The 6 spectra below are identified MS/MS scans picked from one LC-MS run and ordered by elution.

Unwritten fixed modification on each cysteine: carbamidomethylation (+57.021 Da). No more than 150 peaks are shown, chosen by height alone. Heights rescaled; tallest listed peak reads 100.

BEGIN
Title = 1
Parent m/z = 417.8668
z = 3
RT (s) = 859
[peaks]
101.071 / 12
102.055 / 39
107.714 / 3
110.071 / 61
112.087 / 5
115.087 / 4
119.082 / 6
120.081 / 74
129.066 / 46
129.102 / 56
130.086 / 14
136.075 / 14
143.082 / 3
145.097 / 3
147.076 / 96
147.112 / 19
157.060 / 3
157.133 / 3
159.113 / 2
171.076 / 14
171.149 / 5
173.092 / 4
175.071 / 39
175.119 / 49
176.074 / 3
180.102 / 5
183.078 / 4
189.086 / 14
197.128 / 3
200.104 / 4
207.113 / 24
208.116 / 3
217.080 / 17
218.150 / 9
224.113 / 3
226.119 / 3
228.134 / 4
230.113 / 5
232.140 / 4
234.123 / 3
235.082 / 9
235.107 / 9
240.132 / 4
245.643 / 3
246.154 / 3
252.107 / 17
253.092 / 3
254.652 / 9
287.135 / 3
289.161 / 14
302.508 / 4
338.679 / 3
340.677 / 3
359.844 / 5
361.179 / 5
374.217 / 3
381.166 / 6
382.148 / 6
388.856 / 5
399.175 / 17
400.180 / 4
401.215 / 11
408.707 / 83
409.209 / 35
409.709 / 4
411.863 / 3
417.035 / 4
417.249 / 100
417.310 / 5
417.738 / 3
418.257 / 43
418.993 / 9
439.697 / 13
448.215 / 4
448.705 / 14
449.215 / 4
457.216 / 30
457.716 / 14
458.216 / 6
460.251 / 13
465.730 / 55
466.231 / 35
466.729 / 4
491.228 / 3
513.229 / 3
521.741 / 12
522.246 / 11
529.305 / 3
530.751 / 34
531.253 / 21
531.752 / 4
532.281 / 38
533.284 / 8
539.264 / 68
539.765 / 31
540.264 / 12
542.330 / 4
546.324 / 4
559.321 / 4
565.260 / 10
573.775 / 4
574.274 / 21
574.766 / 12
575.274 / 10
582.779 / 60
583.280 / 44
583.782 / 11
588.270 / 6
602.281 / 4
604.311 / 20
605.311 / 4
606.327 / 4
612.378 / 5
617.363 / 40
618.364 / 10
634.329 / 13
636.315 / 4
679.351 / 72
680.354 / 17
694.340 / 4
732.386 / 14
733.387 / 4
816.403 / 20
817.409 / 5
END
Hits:
- SSFNHFDKNR [very strong]
Monoisotopic mass: 1250.5792 Da
Error: -0.5 ppm
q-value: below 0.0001
Matched peaks: 110.071 imm(H) | 112.087 imm(R-NH3) | 120.081 imm(F) | 147.076 a2 | 157.060 b2-H2O | 175.071 b2 | 175.119 y1 | 176.074 b2 M+1 | 207.113 int(SF-CO) | 208.116 int(SF-CO) M+1 | 224.113 int(NH-CO) | 235.107 int(SF) | 252.107 int(NH) | 289.161 y2 | 359.844 y8³⁺ | 388.856 y9³⁺ | 399.175 int(FNH) | 400.180 int(FNH) M+1 | 408.707 y6²⁺ | 409.209 y6²⁺ M+1 | 409.709 y6²⁺ M+2 | 411.863 p-H2O³⁺ | 457.216 y7-NH3²⁺ | 457.716 y7-NH3²⁺ M+1 | 458.216 y7-NH3²⁺ M+2 | 465.730 y7²⁺ | 466.231 y7²⁺ M+1 | 466.729 y7²⁺ M+2 | 530.751 y8-NH3²⁺ | 531.253 y8-NH3²⁺ M+1 | 531.752 y8-NH3²⁺ M+2 | 532.281 y4 | 533.284 y4 M+1 | 539.264 y8²⁺ | 539.765 y8²⁺ M+1 | 540.264 y8²⁺ M+2 | 573.775 y9-H2O²⁺ | 582.779 y9²⁺ | 583.280 y9²⁺ M+1 | 583.782 y9²⁺ M+2 | 679.351 y5 | 680.354 y5 M+1 | 816.403 y6 | 817.409 y6 M+1

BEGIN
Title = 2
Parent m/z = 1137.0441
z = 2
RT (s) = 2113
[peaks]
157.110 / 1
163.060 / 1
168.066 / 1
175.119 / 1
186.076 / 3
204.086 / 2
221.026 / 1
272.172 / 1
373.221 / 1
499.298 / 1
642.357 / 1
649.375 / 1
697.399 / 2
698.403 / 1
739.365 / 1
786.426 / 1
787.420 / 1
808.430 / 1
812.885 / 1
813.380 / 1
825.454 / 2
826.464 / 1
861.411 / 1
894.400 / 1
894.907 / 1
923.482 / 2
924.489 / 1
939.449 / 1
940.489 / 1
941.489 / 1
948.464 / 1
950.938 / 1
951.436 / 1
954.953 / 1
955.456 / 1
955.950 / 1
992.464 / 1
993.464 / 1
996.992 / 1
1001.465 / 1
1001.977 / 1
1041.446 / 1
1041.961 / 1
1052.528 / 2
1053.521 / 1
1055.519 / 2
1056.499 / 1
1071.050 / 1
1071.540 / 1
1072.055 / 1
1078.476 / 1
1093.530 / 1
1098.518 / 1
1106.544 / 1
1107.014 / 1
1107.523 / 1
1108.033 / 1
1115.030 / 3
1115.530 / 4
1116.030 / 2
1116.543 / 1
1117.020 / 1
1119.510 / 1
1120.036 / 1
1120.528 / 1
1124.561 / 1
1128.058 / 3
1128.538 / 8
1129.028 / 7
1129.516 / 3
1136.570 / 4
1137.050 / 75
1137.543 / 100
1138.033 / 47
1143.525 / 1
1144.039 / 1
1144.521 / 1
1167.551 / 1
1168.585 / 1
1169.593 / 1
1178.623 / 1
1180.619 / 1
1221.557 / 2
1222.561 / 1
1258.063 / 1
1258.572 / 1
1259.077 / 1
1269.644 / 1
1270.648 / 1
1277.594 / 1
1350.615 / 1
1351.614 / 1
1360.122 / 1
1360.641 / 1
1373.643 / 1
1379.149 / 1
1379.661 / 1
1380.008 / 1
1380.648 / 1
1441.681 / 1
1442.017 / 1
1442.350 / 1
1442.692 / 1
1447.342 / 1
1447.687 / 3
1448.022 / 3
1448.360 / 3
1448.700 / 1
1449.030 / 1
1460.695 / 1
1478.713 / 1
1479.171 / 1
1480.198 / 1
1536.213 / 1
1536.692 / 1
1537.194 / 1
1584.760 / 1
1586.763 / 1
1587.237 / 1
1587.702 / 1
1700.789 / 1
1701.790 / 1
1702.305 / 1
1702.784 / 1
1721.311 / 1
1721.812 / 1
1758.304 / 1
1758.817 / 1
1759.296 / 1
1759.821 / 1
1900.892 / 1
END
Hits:
- YTNGVNFPGRDEHHYITPR [very strong]
Monoisotopic mass: 2272.0774 Da
Error: -1.6 ppm
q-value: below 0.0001
Taxon: Nasonia vitripennis
Matched peaks: 157.110 y1-H2O | 175.119 y1 | 272.172 y2 | 373.221 y3 | 649.375 y5 | 739.365 y12²⁺ | 786.426 y6 | 861.411 y14-NH3²⁺ | 894.400 b15²⁺ | 894.907 b15²⁺ M+1 | 923.482 y7 | 924.489 y7 M+1 | 939.449 y16-NH3²⁺ | 950.938 b16²⁺ | 951.436 b16²⁺ M+1 | 992.464 b17-H2O²⁺ | 1001.465 b17²⁺ | 1052.528 y8 | 1055.519 y18²⁺ | 1106.544 b10 | 1128.058 p-H2O²⁺ | 1128.538 p-NH3²⁺ | 1137.050 p²⁺ | 1137.543 p²⁺ M+1 | 1167.551 y9 | 1221.557 b11 | 1222.561 b11 M+1 | 1350.615 b12 | 1351.614 b12 M+1 | 1460.695 y12-NH3 | 1900.892 b16

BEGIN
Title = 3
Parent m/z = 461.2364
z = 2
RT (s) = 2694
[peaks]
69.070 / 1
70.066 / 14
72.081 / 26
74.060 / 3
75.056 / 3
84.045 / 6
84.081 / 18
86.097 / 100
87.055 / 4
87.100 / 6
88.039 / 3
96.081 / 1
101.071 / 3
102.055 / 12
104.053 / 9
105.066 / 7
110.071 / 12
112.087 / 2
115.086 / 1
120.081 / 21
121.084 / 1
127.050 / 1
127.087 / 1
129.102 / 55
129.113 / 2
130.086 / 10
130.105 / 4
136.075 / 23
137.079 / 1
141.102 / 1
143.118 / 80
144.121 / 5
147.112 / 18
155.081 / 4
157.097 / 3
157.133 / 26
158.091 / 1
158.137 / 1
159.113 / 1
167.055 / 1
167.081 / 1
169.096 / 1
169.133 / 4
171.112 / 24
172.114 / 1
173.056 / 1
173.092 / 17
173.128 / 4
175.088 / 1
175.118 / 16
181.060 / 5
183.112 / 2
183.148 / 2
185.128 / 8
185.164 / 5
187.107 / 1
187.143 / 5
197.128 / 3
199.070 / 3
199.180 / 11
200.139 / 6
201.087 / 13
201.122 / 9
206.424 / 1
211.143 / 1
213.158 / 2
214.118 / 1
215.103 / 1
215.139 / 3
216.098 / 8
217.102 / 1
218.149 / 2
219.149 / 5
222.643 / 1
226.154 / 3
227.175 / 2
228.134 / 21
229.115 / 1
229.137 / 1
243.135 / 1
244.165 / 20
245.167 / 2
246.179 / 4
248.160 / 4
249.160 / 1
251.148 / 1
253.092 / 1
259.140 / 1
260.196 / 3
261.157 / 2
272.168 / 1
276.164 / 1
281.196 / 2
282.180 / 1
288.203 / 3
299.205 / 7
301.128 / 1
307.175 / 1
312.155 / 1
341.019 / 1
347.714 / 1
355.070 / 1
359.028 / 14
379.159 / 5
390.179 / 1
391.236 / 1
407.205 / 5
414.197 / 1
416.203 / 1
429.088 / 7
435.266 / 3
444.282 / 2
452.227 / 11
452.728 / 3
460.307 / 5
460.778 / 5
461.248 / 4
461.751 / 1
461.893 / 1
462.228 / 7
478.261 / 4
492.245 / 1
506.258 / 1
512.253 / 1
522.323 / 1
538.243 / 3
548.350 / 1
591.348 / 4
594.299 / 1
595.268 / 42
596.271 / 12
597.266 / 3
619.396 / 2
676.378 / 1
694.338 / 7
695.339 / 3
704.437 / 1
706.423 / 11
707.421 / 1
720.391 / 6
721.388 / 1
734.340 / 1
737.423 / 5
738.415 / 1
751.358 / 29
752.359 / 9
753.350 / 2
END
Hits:
- GIGVGMMTR [very strong]
Monoisotopic mass: 920.4572 Da
Error: +1.1 ppm
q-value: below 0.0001
Taxon: Nasonia vitripennis
Matched peaks: 72.081 imm(V) | 74.060 imm(T) | 86.097 imm(L/I) | 87.100 imm(L/I) M+1 | 104.053 imm(M) | 112.087 imm(R-NH3) | 129.102 int(GV-CO) | 129.113 imm(R) | 130.105 int(GV-CO) M+1 | 143.118 a2 | 144.121 a2 M+1 | 157.097 int(GV) | 158.091 y1-NH3 | 171.112 b2 | 172.114 b2 M+1 | 175.118 y1 | 200.139 a3 | 214.118 int(GVG) | 228.134 b3 | 229.137 b3 M+1 | 259.140 y2-NH3 | 276.164 y2 | 390.179 y3-NH3 | 407.205 y3 | 452.227 p-H2O²⁺ | 452.728 p-H2O²⁺ M+1 | 538.243 y4 | 595.268 y5 | 596.271 y5 M+1 | 694.338 y6 | 695.339 y6 M+1 | 751.358 y7 | 752.359 y7 M+1
Probable co-eluting peptide: AEELSFPK (2+, m/z 460.74): 147.112 y1 | 201.087 b2 | 244.165 y2 | 391.236 y3 | 478.261 y4 | 591.348 y5 | 720.391 y6

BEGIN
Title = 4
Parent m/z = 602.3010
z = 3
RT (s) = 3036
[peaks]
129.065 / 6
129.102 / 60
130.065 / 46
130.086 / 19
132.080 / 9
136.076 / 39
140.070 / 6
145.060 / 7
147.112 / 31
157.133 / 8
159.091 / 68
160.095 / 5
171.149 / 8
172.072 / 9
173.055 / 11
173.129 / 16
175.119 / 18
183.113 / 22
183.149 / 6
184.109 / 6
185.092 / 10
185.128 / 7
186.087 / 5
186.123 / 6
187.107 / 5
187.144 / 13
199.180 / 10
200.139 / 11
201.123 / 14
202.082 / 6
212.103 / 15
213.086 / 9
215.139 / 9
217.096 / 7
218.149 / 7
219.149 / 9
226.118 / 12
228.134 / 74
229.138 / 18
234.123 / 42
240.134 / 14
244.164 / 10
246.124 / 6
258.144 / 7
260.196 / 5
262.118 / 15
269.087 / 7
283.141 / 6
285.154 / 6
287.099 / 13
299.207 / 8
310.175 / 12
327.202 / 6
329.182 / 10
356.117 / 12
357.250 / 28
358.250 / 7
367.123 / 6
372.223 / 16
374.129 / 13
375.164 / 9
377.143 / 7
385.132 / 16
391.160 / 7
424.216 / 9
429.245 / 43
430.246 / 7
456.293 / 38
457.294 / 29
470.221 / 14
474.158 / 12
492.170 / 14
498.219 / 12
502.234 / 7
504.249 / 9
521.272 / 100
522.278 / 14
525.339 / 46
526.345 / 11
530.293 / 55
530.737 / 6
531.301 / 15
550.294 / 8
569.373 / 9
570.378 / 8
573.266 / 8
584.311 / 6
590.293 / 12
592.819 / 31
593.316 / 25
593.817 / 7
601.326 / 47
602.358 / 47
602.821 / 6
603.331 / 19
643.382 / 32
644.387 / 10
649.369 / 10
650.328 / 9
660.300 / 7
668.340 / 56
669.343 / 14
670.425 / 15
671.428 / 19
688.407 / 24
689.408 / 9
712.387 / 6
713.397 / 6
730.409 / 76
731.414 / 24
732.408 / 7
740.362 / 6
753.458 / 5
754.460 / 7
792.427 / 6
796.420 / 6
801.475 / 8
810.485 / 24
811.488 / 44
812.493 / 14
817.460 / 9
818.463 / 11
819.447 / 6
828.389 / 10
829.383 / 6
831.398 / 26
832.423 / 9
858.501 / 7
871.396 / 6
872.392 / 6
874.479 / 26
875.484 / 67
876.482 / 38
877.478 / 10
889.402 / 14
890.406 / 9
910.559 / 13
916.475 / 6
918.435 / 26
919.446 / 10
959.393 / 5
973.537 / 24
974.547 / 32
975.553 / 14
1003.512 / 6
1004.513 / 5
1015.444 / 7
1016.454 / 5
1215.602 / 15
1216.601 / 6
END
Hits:
- NFEKAPDSWSLTGPQK [very strong]
Monoisotopic mass: 1803.8792 Da
Error: +1.1 ppm
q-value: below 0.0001
Matched peaks: 129.102 y1-H2O | 130.086 y1-NH3 | 147.112 y1 | 159.091 imm(W) | 160.095 imm(W) M+1 | 234.123 a2 | 258.144 y2-NH3 | 262.118 b2 | 283.141 int(GPQ) | 329.182 int(EKA) | 372.223 y3 | 391.160 b3 | 429.245 y4 | 430.246 y4 M+1 | 530.293 y5 | 531.301 y5 M+1 | 573.266 b5-NH3 | 590.293 b5 | 643.382 y6 | 644.387 y6 M+1 | 730.409 y7 | 731.414 y7 M+1 | 871.396 b8-H2O | 872.392 b8-H2O M+1 | 889.402 b8 | 890.406 b8 M+1 | 1003.512 y9 | 1004.513 y9 M+1 | 1215.602 y11 | 1216.601 y11 M+1

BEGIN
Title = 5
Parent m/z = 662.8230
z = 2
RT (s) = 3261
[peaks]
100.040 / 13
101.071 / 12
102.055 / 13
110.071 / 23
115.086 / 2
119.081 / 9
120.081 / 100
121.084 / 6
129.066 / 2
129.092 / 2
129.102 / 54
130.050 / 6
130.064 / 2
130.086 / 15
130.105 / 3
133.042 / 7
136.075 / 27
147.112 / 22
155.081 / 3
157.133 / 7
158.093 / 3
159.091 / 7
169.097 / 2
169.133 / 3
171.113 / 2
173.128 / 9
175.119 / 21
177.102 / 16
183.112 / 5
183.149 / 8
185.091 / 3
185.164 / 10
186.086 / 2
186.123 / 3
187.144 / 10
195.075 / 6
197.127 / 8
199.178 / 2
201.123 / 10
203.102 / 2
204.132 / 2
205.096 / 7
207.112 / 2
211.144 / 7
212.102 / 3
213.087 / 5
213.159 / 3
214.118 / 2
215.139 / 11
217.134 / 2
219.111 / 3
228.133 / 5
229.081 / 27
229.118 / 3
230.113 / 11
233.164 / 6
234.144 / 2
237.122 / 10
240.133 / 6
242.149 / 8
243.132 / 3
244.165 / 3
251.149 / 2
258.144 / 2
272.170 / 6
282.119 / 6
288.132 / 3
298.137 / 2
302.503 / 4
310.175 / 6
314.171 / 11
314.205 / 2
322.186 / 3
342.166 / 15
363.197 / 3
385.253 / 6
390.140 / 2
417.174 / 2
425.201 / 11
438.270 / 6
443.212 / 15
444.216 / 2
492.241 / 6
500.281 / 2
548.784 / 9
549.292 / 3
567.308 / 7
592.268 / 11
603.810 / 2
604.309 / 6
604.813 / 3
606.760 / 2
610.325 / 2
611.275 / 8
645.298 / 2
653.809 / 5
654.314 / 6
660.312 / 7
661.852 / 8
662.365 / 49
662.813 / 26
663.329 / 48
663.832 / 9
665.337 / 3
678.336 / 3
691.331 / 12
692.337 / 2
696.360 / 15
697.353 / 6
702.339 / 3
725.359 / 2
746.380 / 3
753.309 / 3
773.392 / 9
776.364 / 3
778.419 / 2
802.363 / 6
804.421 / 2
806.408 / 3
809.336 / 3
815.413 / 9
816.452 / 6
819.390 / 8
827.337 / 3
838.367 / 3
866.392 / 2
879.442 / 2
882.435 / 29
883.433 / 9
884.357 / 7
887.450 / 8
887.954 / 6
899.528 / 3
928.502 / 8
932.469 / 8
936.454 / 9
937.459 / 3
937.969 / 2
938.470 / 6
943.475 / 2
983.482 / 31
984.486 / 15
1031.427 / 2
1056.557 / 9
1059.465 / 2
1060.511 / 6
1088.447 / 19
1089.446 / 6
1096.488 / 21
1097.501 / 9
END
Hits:
- [Acetyl]-GELTWEEKYK [very strong]
Monoisotopic mass: 1323.6347 Da
Error: -2.4 ppm
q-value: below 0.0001
Matched peaks: 100.040 b1 | 102.055 imm(E) | 129.102 y1-H2O | 130.086 y1-NH3 | 136.075 imm(Y) | 147.112 y1 | 159.091 imm(W) | 229.081 b2 | 310.175 y2 | 314.171 a3 | 342.166 b3 | 417.174 int(TWE) | 425.201 b4-H2O | 438.270 y3 | 443.212 b4 | 444.216 b4 M+1 | 492.241 y7²⁺ | 548.784 y8²⁺ | 567.308 y4 | 604.309 y9-H2O²⁺ | 604.813 y9-H2O²⁺ M+1 | 611.275 b5-H2O | 653.809 p-H2O²⁺ | 654.314 p-NH3²⁺ | 678.336 y5-H2O | 696.360 y5 | 882.435 y6 | 883.433 y6 M+1 | 983.482 y7 | 984.486 y7 M+1
Probable co-eluting peptide: TQCYLCDLPR (2+, m/z 663.30): 175.119 y1 | 230.113 b2 | 272.170 y2 | 385.253 y3 | 390.140 b3 | 500.281 y4 | 660.312 y5 | 773.392 y6 | 936.454 y7 | 1096.488 y8

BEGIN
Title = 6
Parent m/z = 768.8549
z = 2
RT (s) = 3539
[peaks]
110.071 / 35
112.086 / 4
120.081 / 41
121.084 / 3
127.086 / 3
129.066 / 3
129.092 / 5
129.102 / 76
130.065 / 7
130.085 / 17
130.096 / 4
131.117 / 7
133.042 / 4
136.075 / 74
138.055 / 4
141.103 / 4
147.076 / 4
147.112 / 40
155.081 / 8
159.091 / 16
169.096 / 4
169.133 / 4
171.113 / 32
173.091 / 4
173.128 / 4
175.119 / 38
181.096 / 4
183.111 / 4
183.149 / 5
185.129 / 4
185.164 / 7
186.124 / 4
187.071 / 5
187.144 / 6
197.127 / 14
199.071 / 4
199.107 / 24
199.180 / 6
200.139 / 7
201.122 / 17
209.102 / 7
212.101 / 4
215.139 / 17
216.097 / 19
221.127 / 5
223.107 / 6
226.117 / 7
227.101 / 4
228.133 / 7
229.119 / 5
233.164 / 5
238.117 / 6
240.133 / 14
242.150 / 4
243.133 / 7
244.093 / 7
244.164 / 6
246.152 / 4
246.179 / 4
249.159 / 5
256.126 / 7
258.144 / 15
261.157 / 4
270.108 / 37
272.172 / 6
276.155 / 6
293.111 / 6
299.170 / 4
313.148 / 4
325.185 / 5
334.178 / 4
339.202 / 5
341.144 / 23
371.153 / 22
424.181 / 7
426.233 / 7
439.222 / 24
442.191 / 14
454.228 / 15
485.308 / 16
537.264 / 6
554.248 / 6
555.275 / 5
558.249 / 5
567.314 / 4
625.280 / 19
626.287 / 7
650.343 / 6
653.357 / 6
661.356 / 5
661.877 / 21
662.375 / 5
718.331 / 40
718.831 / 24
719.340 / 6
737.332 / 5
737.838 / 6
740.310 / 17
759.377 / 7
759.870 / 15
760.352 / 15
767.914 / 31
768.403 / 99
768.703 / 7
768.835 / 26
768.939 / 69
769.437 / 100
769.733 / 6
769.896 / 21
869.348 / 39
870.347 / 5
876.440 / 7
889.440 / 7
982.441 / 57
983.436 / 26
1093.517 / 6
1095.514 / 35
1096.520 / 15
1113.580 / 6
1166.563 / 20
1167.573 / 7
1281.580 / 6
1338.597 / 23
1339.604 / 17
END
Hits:
- TPGDALLEDADYEK [very strong]
Monoisotopic mass: 1535.6991 Da
Error: -2.5 ppm
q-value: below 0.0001
Taxon: Nasonia vitripennis
Matched peaks: 127.086 int(PG-CO) | 129.102 y1-H2O | 130.085 y1-NH3 | 136.075 imm(Y) | 147.112 y1 | 155.081 int(PG) | 171.113 a2 | 181.096 b2-H2O | 185.129 int(AL) | 187.071 int(DA) | 199.107 b2 | 215.139 int(LE-CO) | 228.133 a3 | 238.117 b3-H2O | 243.133 int(LE) | 244.093 int(GDA) | 256.126 b3 | 258.144 y2-H2O | 270.108 int(PGD) | 276.155 y2 | 293.111 int(YE) | 341.144 int(PGDA) | 371.153 b4 | 424.181 b5-H2O | 439.222 y3 | 442.191 b5 | 454.228 int(PGDAL) | 537.264 b6-H2O | 554.248 y4 | 555.275 b6 | 567.314 int(PGDALL) | 625.280 y5 | 626.287 y5 M+1 | 650.343 b7-H2O | 718.331 y13²⁺ | 718.831 y13²⁺ M+1 | 740.310 y6 | 760.352 p-NH3²⁺ | 869.348 y7 | 870.347 y7 M+1 | 982.441 y8 | 983.436 y8 M+1 | 1095.514 y9 | 1096.520 y9 M+1 | 1166.563 y10 | 1167.573 y10 M+1 | 1281.580 y11 | 1338.597 y12 | 1339.604 y12 M+1

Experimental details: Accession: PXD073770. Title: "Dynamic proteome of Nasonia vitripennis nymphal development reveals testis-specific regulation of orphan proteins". Sample origin: Nasonia vitripennis. Cleaved with trypsin. Data were collected on Q Exactive HF.